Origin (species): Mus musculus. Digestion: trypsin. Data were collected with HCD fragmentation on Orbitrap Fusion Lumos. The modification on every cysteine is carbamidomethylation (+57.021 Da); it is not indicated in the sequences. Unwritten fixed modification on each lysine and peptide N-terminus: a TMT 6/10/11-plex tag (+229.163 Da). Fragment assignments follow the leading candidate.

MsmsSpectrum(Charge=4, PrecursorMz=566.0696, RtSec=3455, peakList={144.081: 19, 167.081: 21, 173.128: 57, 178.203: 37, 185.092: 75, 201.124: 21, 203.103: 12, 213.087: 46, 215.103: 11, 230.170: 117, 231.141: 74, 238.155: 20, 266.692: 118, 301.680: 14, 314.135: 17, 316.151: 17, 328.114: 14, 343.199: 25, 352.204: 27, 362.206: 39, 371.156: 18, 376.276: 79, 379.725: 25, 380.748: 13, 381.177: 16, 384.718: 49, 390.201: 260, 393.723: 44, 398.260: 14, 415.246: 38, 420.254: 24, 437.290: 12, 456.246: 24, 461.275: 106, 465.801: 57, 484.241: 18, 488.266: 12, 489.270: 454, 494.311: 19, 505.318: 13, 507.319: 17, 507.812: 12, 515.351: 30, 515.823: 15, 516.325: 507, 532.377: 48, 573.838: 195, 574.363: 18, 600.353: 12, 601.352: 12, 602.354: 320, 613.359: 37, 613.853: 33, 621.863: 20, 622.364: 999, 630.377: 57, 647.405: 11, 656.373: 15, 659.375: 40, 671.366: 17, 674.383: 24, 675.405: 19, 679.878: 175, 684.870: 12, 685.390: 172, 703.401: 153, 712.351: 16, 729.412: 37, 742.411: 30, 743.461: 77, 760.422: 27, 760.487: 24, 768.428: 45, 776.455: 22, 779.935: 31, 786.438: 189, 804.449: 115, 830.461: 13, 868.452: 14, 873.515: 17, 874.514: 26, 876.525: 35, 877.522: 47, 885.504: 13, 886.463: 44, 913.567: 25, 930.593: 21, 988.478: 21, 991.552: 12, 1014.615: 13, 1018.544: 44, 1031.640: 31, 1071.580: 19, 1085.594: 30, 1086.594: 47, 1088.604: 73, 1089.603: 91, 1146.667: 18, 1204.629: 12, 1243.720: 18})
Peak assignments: [(376.28, "y1 +K"), (532.38, "y2 +R"), (266.69, "y2²⁺"), (647.41, "y3 +D"), (760.49, "y4 +I"), (380.75, "y4²⁺"), (437.29, "y5²⁺ +I"), (930.59, "y6 +G"), (465.80, "y6²⁺"), (1031.64, "y7 +T"), (516.33, "y7²⁺"), (1146.67, "y8 +D"), (573.84, "y8²⁺"), (1243.72, "y9 +P"), (622.36, "y9²⁺"), (415.25, "y9³⁺"), (679.88, "y10²⁺ +D"), (729.41, "y11²⁺ +V"), (779.94, "y12²⁺ +T"), (830.46, "y13²⁺ +T"), (390.20, "b1 +C"), (489.27, "b2 +V"), (602.35, "b3 +L"), (703.40, "b4 +T"), (804.45, "b5 +T"), (1018.54, "b7 +VD"), (515.35, "y2-NH3"), (630.38, "y3-NH3"), (743.46, "y4-NH3"), (913.57, "y6-NH3"), (1014.62, "y7-NH3"), (507.32, "y7-H2O²⁺"), (507.81, "y7-NH3²⁺"), (613.36, "y9-H2O²⁺"), (613.85, "y9-NH3²⁺"), (671.37, "y10-NH3²⁺"), (685.39, "b4-H2O"), (786.44, "b5-H2O"), (885.50, "b6-H2O"), (362.21, "a1"), (461.28, "a2"), (574.36, "a3"), (675.41, "a4"), (776.46, "a5"), (173.13, "int TV-CO"), (185.09, "int DP-CO"), (201.12, "int TV"), (203.10, "int TT"), (213.09, "int DP"), (215.10, "int VD"), (314.14, "int PDT"), (316.15, "int TVD"), (328.11, "int DPD"), (371.16, "int PDTG"), (484.24, "int PDTGI"), (230.17, "intact tag")]
Candidates:
1) CVLTTVDPDTGIIDRK: firm, 99%
Modifications: only the fixed ones
Calculated monoisotopic mass: 2260.2503 Da
Precursor mass error: -0.4 ppm
Intensity explained: 81%
Cleavages seen: 15 of 15
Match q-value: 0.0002
Measured neutral mass: 2260.249 Da